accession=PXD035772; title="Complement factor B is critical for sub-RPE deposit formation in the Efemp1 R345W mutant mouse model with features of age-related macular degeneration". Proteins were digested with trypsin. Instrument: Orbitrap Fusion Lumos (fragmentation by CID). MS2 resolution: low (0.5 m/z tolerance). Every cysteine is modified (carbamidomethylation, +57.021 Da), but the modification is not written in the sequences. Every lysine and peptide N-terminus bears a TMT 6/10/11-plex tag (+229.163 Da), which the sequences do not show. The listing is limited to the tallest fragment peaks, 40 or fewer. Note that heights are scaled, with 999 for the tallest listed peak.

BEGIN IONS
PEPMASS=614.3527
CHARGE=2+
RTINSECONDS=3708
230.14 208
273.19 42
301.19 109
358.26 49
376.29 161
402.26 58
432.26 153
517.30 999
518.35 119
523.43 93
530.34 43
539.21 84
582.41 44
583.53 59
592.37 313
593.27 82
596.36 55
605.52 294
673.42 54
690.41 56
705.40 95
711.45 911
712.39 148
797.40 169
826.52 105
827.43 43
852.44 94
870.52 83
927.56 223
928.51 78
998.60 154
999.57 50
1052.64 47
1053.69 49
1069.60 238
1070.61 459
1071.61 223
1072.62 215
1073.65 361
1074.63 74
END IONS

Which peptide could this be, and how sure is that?
ATDTSFK, probability 95%

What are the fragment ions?
376.29 y_1 +K, 523.43 y_2 +F, 711.45 y_4 +TS, 826.52 y_5 +D, 927.56 y_6 +T, 301.19 b_1 +A, 402.26 b_2 +T, 517.30 b_3 +D, 705.40 b_5 +TS, 852.44 b_6 +F, 358.26 y_1-H2O, 592.37 y_3-H2O, 273.19 a_1, 605.52 prec-H2O²⁺, 518.35 b_3 M+1, 593.27 y_3-H2O M+1, 712.39 y_4 M+1, 827.43 y_5 M+1, 928.51 y_6 M+1

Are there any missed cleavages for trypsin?
No, none.

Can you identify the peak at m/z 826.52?
What appears at m/z 826.52 is y_5, namely the last 5 residues (DTSFK), charge 1+.

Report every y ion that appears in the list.
y1, y2, y4, y5 and y6.